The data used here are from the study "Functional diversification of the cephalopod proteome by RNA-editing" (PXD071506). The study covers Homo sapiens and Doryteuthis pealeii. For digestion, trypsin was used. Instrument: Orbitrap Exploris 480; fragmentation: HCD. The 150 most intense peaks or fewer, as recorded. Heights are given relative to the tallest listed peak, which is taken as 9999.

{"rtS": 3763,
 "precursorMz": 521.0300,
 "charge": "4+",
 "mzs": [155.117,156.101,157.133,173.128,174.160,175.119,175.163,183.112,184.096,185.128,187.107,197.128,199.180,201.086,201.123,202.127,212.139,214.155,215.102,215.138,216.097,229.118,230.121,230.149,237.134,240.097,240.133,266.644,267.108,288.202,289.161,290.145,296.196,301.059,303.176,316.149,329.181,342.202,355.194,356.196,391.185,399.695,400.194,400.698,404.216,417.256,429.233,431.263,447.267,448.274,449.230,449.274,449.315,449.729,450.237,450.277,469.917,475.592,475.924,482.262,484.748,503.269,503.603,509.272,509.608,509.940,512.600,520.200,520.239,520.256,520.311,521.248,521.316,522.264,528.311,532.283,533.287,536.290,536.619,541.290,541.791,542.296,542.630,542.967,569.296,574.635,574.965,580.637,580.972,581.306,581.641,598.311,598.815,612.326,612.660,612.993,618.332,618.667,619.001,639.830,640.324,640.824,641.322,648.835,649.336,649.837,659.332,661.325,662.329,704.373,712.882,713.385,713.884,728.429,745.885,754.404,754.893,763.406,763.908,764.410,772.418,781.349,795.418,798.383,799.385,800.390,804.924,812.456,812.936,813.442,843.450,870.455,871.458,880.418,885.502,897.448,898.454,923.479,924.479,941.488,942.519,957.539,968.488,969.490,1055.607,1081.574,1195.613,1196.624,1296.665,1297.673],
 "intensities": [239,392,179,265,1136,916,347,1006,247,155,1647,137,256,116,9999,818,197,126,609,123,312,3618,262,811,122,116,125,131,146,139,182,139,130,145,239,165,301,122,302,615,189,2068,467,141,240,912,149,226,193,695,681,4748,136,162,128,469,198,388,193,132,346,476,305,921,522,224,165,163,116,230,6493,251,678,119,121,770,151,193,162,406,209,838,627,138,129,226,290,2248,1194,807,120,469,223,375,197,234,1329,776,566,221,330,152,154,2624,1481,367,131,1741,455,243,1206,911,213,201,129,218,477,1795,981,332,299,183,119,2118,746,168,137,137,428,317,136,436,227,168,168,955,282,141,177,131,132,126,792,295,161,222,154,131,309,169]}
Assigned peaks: 175.119 is y1+ +R, 289.161 is y2+ +N, 417.256 is y3+ +K, 532.283 is y4+ +D, 266.644 is y4++, 661.325 is y5+ +E, 798.383 is y6+ +H, 399.695 is y6++, 897.448 is y7+ +V, 449.230 is y7++, 968.488 is y8+ +A, 484.748 is y8++, 1081.574 is y9+ +L, 541.290 is y9++, 1195.613 is y10+ +N, 598.311 is y10++, 1296.665 is y11+ +T, 648.835 is y11++, 712.882 is y12++ +K, 475.592 is y12+++, 763.406 is y13++ +T, 509.272 is y13+++, 812.936 is y14++ +V, 542.296 is y14+++, 870.455 is y15++ +D, 580.637 is y15+++, 618.332 is y16+++ +L, 229.118 is b2+ +DL, 342.202 is b3+ +L, 391.185 is y6-NH3++, 880.418 is y7-NH3+, 639.830 is y11-H2O++, 640.324 is y11-NH3++, 704.373 is y12-NH3++, 754.404 is y13-H2O++, 754.893 is y13-NH3++, 201.123 is a2+, 157.133 is int. LA-CO, 185.128 is int. LA, 187.107 is int. DV-CO, 212.139 is int. TK-H2O, 215.102 is int. DV, 216.097 is int. TN, 230.149 is int. TK, 237.134 is int. VH, 267.108 is int. HE, 316.149 is int. DVT, 329.181 is int. TNL, 429.233 is int. LDVT, 202.127 is a2+ 13C, 230.121 is b2+ 13C, 400.194 is y6++ 13C, 400.698 is y6++ 13C2, 449.729 is y7++ 13C, 475.924 is y12+++ 13C, 509.608 is y13+++ 13C, 509.940 is y13+++ 13C2, 533.287 is y4+ 13C, 541.791 is y9++ 13C, 542.630 is y14+++ 13C, 542.967 is y14+++ 13C2, 580.972 is y15+++ 13C, 581.306 is y15+++ 13C2, 581.641 is y15+++ 13C3, 598.815 is y10++ 13C, 618.667 is y16+++ 13C, 619.001 is y16+++ 13C2, 640.824 is y11-NH3++ 13C, 641.322 is y11-NH3++ 13C2, 649.336 is y11++ 13C, 649.837 is y11++ 13C2, 662.329 is y5+ 13C, 713.385 is y12++ 13C, 713.884 is y12++ 13C2, 763.908 is y13++ 13C, 764.410 is y13++ 13C2, 799.385 is y6+ 13C, 800.390 is y6+ 13C2, 813.442 is y14++ 13C, 898.454 is y7+ 13C, 969.490 is y8+ 13C, 1196.624 is y10+ 13C, 1297.673 is y11+ 13C
First choice: DLLDVTKTNLAVHEDKNR, confident
Modifications: none; Calculated mass: 2080.0913 Da; Precursor error: -0.2 ppm; Matched intensity: 69%; Bonds covered: 16 of 17; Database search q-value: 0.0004; Observed mass: 2080.091 Da; Residues the ladder does not order: D1-L2